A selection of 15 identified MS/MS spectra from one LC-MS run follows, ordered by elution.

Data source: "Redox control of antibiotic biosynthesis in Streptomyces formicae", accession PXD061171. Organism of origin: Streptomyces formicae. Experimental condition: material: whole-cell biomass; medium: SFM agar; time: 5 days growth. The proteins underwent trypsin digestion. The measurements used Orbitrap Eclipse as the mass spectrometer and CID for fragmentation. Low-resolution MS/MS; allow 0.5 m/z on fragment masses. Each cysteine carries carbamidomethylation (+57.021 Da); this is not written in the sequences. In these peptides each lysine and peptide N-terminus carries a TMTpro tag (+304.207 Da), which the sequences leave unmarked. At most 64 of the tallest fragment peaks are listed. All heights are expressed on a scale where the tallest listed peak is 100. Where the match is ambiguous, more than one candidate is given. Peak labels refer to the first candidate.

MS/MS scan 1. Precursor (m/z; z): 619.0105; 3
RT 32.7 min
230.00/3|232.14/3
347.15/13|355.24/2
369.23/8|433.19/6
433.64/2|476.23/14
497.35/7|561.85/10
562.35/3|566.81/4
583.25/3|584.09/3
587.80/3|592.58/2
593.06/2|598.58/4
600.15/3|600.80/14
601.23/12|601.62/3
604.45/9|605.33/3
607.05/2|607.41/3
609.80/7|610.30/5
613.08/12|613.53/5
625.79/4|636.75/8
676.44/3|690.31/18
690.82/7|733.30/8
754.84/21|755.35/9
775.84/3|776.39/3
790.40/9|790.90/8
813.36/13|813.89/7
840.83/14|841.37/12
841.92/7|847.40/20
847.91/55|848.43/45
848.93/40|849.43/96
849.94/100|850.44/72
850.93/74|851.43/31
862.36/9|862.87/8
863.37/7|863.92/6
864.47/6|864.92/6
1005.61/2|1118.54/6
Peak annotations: y3 at 347.15; y4 at 476.23; y6 at 733.30; y7 at 862.36; y9 at 1118.54; b1++ at 369.23; b3++ at 497.35; b4++ at 561.85; b5++ at 625.79; b6++ at 690.31; b7++ at 754.84; b8++ at 790.40; b9++ at 840.83; b2-H2O at 847.40; b2-NH3 at 848.43; precursor-H2O+++ at 613.08
Peptide call: KQQEQEEATR 99%
Modified residues: only the fixed ones
Calculated mass: 1854.0092 Da
Error: +0.2 ppm
Explained intensity: 24%
Taxon: Streptomyces formicae
Measured neutral mass: 1854.010 Da

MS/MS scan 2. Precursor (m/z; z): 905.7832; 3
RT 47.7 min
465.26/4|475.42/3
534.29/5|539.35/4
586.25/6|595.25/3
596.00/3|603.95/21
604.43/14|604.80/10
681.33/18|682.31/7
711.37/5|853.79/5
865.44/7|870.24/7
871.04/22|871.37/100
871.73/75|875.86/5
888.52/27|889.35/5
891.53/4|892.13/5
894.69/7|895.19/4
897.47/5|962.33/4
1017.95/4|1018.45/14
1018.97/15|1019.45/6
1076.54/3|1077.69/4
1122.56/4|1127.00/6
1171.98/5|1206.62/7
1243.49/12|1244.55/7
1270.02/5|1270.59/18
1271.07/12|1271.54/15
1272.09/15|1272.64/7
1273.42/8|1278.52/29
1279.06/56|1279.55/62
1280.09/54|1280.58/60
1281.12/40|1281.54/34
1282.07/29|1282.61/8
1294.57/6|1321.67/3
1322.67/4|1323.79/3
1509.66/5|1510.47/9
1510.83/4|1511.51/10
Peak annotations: y7 at 1077.69; y7++ at 539.35; y8 at 1206.62; y8++ at 603.95; y9 at 1321.67; y15++ at 1018.45; b1 at 465.26; b3 at 681.33; b10 at 1509.66; b17++ at 1271.07; y5-H2O at 888.52; b8-NH3 at 1278.52; b3 isotope at 682.31; y5-H2O isotope at 889.35
Peptide call: CTDNNPCEVDENGKVTVR 90%
Modified residues: only the fixed ones
Calculated mass: 2714.3249 Da
Error: +1.1 ppm
Explained intensity: 16%
Measured neutral mass: 2714.328 Da

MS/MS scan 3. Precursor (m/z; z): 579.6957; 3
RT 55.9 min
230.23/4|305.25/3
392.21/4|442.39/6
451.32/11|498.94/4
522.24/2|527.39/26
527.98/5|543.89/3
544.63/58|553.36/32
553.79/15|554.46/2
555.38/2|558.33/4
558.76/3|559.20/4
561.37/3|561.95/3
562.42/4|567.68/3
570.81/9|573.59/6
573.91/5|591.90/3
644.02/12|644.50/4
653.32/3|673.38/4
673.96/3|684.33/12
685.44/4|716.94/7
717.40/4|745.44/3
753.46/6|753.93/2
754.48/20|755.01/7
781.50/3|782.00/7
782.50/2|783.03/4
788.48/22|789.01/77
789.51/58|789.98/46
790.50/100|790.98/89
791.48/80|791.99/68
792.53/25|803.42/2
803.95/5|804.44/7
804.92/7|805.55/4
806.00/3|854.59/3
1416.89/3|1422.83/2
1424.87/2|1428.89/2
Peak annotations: y1 at 451.32; y2++ at 442.39; y3++ at 498.94; y5++ at 591.90; y6++ at 673.38; b1 at 392.21; b3 at 684.33; b5 at 854.59; b6++ at 644.02; y4++ or a2 at 527.39; b3 isotope at 685.44
Peptide call: SYEGLKK 90%
Modified residues: only the fixed ones
Calculated mass: 1736.0654 Da
Error: -0.1 ppm
Explained intensity: 9%
Taxon: Streptomyces formicae
Measured neutral mass: 1736.065 Da

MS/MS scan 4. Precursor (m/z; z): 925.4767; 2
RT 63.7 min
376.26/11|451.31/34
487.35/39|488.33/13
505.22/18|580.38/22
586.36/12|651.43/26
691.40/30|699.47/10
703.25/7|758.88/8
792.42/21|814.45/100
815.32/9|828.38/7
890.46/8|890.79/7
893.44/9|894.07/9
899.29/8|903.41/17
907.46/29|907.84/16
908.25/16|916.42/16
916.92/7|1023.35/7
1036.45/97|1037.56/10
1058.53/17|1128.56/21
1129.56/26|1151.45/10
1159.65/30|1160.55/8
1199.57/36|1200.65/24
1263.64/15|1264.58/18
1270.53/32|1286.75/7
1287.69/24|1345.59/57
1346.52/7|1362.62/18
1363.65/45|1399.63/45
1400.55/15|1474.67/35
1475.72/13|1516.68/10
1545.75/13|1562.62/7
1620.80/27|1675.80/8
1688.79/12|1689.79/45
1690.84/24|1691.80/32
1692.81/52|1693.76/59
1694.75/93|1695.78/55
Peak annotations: y1 at 451.31; y2 at 580.38; y3 at 651.43; y4 at 814.45; y6 at 1058.53; y7 at 1159.65; y8 at 1345.59; y9 at 1474.67; b1 at 376.26; b2 at 505.22; b3 at 691.40; b4 at 792.42; b6 at 1036.45; b7 at 1199.57; b8 at 1270.53; b9 at 1399.63; b2-H2O at 487.35; b5-H2O at 903.41; a5 at 893.44; precursor-H2O++ at 916.42; b2-H2O isotope at 488.33; y4 isotope at 815.32; b6 isotope at 1037.56; y7 isotope at 1160.55; b7 isotope at 1200.65; y8 isotope at 1346.52; b9 isotope at 1400.55; y9 isotope at 1475.72
Peptide call: AEWTEDYAEK 99%
Modified residues: only the fixed ones
Calculated mass: 1848.9391 Da
Error: -0.1 ppm
Explained intensity: 51%
Taxon: Streptomyces formicae
Measured neutral mass: 1848.939 Da

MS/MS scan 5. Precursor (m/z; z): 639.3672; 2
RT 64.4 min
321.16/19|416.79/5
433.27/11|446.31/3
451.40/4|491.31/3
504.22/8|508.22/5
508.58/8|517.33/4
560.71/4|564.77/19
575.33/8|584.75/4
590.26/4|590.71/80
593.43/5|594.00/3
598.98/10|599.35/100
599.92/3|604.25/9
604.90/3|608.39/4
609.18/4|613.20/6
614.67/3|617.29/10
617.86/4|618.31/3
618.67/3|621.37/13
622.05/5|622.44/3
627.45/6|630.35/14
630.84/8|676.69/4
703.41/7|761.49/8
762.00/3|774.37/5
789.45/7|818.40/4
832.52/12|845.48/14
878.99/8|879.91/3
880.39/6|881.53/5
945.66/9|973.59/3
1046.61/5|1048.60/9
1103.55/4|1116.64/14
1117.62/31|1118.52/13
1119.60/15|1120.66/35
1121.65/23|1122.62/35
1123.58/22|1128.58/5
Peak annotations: y4 at 446.31; y5 at 517.33; y6 at 703.41; y7 at 774.37; y8 at 845.48; b1 at 433.27; b2 at 504.22; b3 at 575.33; b4 at 761.49; b5 at 832.52; b6 at 945.66; b7 at 1046.61; b8 at 1103.55; precursor-H2O++ at 630.35
Peptide call: QAAWALTGR 90%
Modified residues: only the fixed ones
Calculated mass: 1276.7213 Da
Error: -1.1 ppm
Explained intensity: 16%
Taxon: Streptomyces formicae
Measured neutral mass: 1276.720 Da

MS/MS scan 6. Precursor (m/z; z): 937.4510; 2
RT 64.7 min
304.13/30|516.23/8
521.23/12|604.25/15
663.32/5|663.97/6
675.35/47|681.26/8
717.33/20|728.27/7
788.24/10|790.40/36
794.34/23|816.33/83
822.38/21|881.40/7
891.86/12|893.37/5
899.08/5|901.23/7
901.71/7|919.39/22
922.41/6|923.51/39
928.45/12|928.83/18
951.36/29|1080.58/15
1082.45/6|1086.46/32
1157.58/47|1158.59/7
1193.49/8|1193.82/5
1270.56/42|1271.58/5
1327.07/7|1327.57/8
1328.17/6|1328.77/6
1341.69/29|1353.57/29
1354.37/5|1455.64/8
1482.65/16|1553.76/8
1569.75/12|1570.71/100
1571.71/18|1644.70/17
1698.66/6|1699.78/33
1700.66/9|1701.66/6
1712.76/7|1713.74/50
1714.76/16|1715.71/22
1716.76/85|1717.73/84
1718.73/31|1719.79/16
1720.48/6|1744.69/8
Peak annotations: y2 at 304.13; y5 at 604.25; y6 at 717.33; y7 at 788.24; y8 at 951.36; y9 at 1080.58; y10 at 1193.49; y11 at 1353.57; y12 at 1482.65; b2 at 521.23; b3 at 681.26; b4 at 794.34; b5 at 923.51; b6 at 1086.46; b7 at 1157.58; b8 at 1270.56; b9 at 1341.69; b10 at 1455.64; b11 at 1570.71; b12 at 1699.78; y4-NH3 at 516.23; b3-H2O at 663.32; b11-NH3 at 1553.76; precursor-H2O++ at 928.45; b7 isotope at 1158.59; b8 isotope at 1271.58; y11 isotope at 1354.37; b11 isotope at 1571.71; b12 isotope at 1700.66
Peptide call: SECLEYALANDER 99%
Modified residues: only the fixed ones
Calculated mass: 1872.8848 Da
Error: +1.4 ppm
Explained intensity: 47%
Taxon: Streptomyces formicae
Measured neutral mass: 1872.887 Da

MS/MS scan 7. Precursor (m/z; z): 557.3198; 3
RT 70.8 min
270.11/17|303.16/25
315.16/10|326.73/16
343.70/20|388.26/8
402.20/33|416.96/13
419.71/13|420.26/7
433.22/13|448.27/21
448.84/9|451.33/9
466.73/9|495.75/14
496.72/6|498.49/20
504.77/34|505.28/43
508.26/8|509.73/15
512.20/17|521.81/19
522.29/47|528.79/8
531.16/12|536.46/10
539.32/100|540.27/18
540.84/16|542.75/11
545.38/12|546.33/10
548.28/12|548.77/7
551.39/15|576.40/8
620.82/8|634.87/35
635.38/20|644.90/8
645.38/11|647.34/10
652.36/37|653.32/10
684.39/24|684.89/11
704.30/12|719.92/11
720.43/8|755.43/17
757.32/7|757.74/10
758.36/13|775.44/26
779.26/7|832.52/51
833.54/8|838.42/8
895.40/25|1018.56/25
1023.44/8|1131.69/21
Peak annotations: y3 at 303.16; y4 at 402.20; y5 at 539.32; y5++ at 270.11; y6 at 652.36; y6++ at 326.73; y7 at 838.42; y7++ at 419.71; y8 at 895.40; y8++ at 448.27; y10 at 1023.44; y10++ at 512.20; b1 at 433.22; b3 at 647.34; b5 at 775.44; b6 at 832.52; b6++ at 416.96; b7 at 1018.56; b7++ at 509.73; b8 at 1131.69; b9++ at 634.87; b10++ at 684.39; b11++ at 719.92; y5-NH3 at 522.29; b5-H2O at 757.32; precursor-H2O+++ at 551.39; y5 isotope at 540.27; y6 isotope at 653.32; b6 isotope at 833.54
Peptide call: QLTGAGWLHVAGR 99%
Modified residues: only the fixed ones
Calculated mass: 1668.9385 Da
Error: -0.5 ppm
Explained intensity: 60%
Taxon: Streptomyces formicae
Measured neutral mass: 1668.938 Da

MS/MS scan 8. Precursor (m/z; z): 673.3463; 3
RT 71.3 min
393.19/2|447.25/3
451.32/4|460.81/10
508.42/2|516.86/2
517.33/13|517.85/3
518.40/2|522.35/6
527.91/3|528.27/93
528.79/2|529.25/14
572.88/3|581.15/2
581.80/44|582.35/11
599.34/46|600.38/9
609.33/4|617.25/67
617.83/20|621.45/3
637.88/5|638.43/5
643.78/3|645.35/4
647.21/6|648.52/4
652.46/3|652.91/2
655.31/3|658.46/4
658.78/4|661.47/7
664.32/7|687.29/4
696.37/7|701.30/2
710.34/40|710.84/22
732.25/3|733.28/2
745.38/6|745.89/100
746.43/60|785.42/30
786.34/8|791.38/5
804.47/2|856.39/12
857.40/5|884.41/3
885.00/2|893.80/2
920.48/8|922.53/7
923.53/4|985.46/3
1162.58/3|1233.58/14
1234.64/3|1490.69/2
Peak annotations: y5 at 528.27; y6 at 599.34; y7 at 785.42; y7++ at 393.19; y8 at 856.39; y9 at 985.46; b6 at 791.38; b7 at 920.48; b7++ at 460.81; b8++ at 517.33; b9 at 1162.58; b9++ at 581.80; b10 at 1233.58; b10++ at 617.25; b11++ at 710.34; b12 at 1490.69; b12++ at 745.89; b16++ at 922.53; b9-H2O++ at 572.88; b11-H2O++ at 701.30; b15-H2O++ at 885.00; y6 isotope at 600.38; y7 isotope at 786.34; y8 isotope at 857.40; b10 isotope at 1234.64
Peptide call: ASDGGVELEAWAPAQGR 99%
Modified residues: only the fixed ones
Calculated mass: 2017.0190 Da
Error: -0.9 ppm
Explained intensity: 68%
Taxon: Streptomyces formicae
Measured neutral mass: 2017.017 Da

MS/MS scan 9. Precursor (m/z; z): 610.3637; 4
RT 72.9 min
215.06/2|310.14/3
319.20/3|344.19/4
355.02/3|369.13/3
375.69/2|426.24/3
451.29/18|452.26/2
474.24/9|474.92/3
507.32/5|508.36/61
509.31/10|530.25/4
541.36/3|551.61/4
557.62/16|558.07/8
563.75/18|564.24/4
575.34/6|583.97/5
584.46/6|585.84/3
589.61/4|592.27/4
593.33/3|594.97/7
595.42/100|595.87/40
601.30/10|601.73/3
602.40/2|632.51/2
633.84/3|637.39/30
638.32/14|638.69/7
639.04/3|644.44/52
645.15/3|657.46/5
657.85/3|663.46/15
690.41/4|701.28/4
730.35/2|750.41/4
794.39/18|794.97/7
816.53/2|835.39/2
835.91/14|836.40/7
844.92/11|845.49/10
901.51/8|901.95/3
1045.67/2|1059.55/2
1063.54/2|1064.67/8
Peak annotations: y1 at 451.29; y2 at 508.36; y3 at 637.39; y4 at 750.41; b3++ at 474.24; b10++ at 844.92; b11++ at 901.51; b2-H2O at 816.53; b10-H2O++ at 835.91; y1 isotope at 452.26; y2 isotope at 509.31; y3 isotope at 638.32
Peptide call: KPLPELDGETLEGK 99%
Modified residues: only the fixed ones
Calculated mass: 2437.4250 Da
Error: +0.3 ppm
Explained intensity: 29%
Taxon: Streptomyces formicae
Measured neutral mass: 2437.426 Da

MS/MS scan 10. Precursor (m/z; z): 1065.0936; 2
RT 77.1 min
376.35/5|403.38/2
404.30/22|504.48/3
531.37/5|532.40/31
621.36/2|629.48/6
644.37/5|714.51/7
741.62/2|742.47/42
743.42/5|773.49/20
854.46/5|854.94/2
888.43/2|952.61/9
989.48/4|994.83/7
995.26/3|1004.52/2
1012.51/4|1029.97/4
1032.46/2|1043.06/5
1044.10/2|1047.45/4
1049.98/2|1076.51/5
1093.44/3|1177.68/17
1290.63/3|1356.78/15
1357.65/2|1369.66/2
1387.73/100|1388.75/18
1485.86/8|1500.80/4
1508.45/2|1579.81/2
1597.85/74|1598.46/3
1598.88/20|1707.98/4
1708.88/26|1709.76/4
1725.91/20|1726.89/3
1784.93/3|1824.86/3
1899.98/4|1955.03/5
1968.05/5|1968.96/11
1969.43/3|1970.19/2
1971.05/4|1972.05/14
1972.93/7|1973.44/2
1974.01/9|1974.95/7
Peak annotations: y5 at 531.37; y6 at 644.37; y7 at 773.49; y8 at 888.43; y9 at 989.48; y10 at 1076.51; y11 at 1177.68; y12 at 1290.63; y13 at 1387.73; y14 at 1500.80; y15 at 1597.85; y16 at 1725.91; b1 at 404.30; b2 at 532.40; b3 at 629.48; b4 at 742.47; b6 at 952.61; b10 at 1356.78; b11 at 1485.86; b14 at 1784.93; b16 at 1955.03; y13-H2O at 1369.66; y15-H2O at 1579.81; y16-H2O at 1707.98; y16-NH3 at 1708.88; y16-H2O++ at 854.46; a1 at 376.35; a2 at 504.48; a4 at 714.51; b4 isotope at 743.42; b10 isotope at 1357.65; y13 isotope at 1388.75; y16-NH3 isotope at 1709.76; y16 isotope at 1726.89
Peptide call: VQPIPITSTDEIGEVAR 99%
Modified residues: only the fixed ones
Calculated mass: 2128.1700 Da
Error: +1.2 ppm
Explained intensity: 77%
Taxon: Streptomyces formicae
Measured neutral mass: 2128.173 Da

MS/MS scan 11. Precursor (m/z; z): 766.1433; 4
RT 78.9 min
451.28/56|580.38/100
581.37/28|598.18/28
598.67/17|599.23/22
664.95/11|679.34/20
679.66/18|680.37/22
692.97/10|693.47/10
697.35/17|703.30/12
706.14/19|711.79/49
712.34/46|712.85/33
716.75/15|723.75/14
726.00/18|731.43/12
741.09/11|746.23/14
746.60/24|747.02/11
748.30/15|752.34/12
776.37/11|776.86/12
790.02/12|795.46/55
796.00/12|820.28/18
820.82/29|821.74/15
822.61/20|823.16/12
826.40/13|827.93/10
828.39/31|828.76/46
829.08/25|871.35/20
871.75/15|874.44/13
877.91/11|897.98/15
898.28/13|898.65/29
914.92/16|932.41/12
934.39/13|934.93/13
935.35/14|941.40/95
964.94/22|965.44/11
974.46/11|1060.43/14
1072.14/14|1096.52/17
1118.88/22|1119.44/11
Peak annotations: y1 at 451.28; y2 at 580.38; y3 at 679.34; y4 at 826.40; b7 at 1096.52; b11++ at 776.37; b13++ at 897.98; y2 isotope at 581.37
Peptide call: EGIAYEEVNIEQDPDSAAFVEK 90%
Modified residues: only the fixed ones
Calculated mass: 3060.5425 Da
Error: +0.5 ppm
Explained intensity: 19%
Taxon: Streptomyces formicae
Measured neutral mass: 3060.544 Da

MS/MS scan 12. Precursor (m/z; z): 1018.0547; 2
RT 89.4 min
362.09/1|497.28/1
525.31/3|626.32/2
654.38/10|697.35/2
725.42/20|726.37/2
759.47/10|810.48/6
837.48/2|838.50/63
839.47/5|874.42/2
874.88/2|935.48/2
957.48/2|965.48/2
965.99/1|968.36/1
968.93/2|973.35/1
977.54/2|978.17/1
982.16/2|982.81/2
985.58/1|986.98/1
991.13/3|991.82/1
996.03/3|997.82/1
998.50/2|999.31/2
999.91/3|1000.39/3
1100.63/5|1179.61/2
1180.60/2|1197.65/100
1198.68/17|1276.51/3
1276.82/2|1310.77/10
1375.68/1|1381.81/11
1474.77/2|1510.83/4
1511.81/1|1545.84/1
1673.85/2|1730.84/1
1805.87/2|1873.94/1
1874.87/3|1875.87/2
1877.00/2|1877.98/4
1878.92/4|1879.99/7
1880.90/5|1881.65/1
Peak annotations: y7 at 759.47; y10 at 1100.63; y11 at 1197.65; y12 at 1310.77; y13 at 1381.81; y14 at 1510.83; y15 at 1673.85; y15++ at 837.48; b2 at 525.31; b3 at 654.38; b4 at 725.42; b5 at 838.50; b9 at 1276.82; b11 at 1474.77; b12 at 1545.84; y9-H2O at 985.58; y11-H2O at 1179.61; a5 at 810.48; b4 isotope at 726.37; b5 isotope at 839.47; y11 isotope at 1198.68; y14 isotope at 1511.81
Peptide call: GYEALPPEDVVATLTR 99%
Modified residues: only the fixed ones
Calculated mass: 2034.0958 Da
Error: -0.5 ppm
Explained intensity: 76%
Taxon: Streptomyces formicae
Measured neutral mass: 2034.095 Da

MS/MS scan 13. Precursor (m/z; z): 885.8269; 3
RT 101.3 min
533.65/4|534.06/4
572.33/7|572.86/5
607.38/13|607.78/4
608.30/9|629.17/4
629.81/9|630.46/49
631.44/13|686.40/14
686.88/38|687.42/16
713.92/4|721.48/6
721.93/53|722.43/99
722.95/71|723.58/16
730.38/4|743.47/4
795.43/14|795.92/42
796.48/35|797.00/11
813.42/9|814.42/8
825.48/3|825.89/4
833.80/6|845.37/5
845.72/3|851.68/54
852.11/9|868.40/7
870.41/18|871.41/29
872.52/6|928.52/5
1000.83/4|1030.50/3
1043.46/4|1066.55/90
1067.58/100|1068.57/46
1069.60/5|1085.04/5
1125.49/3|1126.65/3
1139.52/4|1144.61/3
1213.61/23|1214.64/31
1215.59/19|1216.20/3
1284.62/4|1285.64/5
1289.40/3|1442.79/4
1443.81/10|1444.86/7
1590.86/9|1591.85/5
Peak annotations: y9 at 870.41; y11 at 1066.55; y11++ at 534.06; y12 at 1213.61; y12++ at 607.38; y13 at 1284.62; y16++ at 813.42; b3 at 630.46; b7 at 1030.50; b9++ at 629.81; b10++ at 686.40; b11 at 1442.79; b11++ at 721.93; b12++ at 795.92; b5-H2O at 796.48; b3 isotope at 631.44
Peptide call: VLLPSSEIDLAFPVPVNADAAGR 90%
Modified residues: only the fixed ones
Calculated mass: 2654.4604 Da
Error: -0.6 ppm
Explained intensity: 35%
Taxon: Streptomyces formicae
Measured neutral mass: 2654.459 Da

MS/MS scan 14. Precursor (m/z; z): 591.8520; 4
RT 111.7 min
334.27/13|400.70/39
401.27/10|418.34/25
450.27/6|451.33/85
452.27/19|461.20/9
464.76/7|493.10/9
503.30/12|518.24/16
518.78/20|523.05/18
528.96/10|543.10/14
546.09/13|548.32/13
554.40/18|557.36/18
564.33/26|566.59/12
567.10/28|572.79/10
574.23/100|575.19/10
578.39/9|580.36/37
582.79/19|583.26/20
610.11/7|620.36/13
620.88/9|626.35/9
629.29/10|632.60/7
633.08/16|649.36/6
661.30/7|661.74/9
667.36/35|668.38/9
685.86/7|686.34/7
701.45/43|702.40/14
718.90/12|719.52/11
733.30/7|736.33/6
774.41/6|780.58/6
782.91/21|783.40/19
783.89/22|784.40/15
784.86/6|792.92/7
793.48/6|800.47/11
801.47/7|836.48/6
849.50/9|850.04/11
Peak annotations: y1 at 451.33; y2 at 580.36; y3 at 667.36; y4 at 780.58; y10++ at 718.90; y11++ at 782.91; b1 at 418.34; b4 at 701.45; b5 at 800.47; b8++ at 572.79; b9++ at 629.29; b10++ at 685.86; b12++ at 792.92; b13++ at 849.50; y3-H2O at 649.36; y1 isotope at 452.27; y3 isotope at 668.38; b4 isotope at 702.40; b5 isotope at 801.47
Peptide call: IPADVQDTLITILSEK 99%
Modified residues: only the fixed ones
Calculated mass: 2363.3809 Da
Error: -0.8 ppm
Explained intensity: 36%
Measured neutral mass: 2363.379 Da

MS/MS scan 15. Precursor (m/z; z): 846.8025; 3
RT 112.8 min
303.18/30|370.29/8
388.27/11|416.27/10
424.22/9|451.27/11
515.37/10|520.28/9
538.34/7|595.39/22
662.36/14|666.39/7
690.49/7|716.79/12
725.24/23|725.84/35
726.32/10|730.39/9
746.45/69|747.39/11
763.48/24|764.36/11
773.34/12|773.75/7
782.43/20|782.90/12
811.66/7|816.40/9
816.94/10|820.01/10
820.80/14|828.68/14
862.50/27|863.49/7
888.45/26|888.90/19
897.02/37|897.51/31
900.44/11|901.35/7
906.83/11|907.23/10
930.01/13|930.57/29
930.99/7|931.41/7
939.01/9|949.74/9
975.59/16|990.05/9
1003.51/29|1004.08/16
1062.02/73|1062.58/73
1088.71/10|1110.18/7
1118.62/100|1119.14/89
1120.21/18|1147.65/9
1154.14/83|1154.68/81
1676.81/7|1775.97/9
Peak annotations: y3 at 303.18; y4 at 416.27; y5 at 515.37; y6 at 662.36; y7 at 763.48; y8 at 862.50; y9 at 975.59; y10 at 1088.71; y16++ at 820.01; y18++ at 897.02; b3 at 520.28; b5 at 746.45; b7 at 900.44; b12++ at 690.49; b13++ at 725.84; b14++ at 782.43; b15 at 1676.81; b16 at 1775.97; b17++ at 939.01; b19++ at 1062.02; b20++ at 1118.62; b21++ at 1154.14; b14-H2O++ at 773.34; b17-H2O++ at 930.01; b18-H2O++ at 1003.51; b5 isotope at 747.39; y7 isotope at 764.36; y8 isotope at 863.49; b7 isotope at 901.35
Peptide call: GGTPEPGPGPDLALLVTM[Oxidation]VLAGR 99%
Modified residues: oxidation on M18
Calculated mass: 2537.3848 Da
Error: +0.3 ppm
Explained intensity: 52%
Taxon: Streptomyces formicae
Measured neutral mass: 2537.386 Da